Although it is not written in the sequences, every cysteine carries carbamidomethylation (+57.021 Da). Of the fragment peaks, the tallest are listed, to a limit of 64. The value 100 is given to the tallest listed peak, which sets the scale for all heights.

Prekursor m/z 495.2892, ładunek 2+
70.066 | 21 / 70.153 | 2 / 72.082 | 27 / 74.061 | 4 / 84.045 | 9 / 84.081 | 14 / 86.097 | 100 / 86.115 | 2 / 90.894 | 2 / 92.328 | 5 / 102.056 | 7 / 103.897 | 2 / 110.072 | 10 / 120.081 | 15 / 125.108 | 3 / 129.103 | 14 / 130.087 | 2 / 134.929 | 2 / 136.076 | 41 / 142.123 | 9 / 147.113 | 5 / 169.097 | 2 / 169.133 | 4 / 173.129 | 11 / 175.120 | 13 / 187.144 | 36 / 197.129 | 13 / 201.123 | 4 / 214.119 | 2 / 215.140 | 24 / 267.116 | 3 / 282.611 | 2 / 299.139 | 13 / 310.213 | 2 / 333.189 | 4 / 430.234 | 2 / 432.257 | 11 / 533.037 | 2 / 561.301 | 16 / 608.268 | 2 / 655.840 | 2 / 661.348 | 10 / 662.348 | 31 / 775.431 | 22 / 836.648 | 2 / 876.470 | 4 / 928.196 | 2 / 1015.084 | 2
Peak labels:
- imm. V, 72.08
- imm. T, 74.06
- imm. E-H2O, 84.05
- imm. L/I, 86.10
- imm. E, 102.06
- y1, 175.12
- a2, 187.14
- b2-H2O, 197.13
- b2, 215.14
- b3-H2O, 310.21
- y3, 333.19
- y8-NH3^2, 430.23
- y4, 432.26
- y5, 561.30
- y6, 662.35
- y7, 775.43
Interpretation: LTLTEVSAR
Certainty: 0.99
Elemental formula: C42H76N12O15
Calculated mass: 988.5553 Da
Explained intensity: 60%
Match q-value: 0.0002
Protein match: Envelope protein (F630007L15Rik, Q3U4K5)
Protein positions: 353-361
Neutral mass: 988.564 Da
Stretches of unproven order: L1-T2, S7-A8

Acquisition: The sample originates from Mus musculus. Experimental condition: strain: RENCA; tumor type: renal cancer; extract: membrane-enriched fraction. Digestion was done with trypsin. For these measurements the instrument was Q Exactive and fragmentation was done by HCD.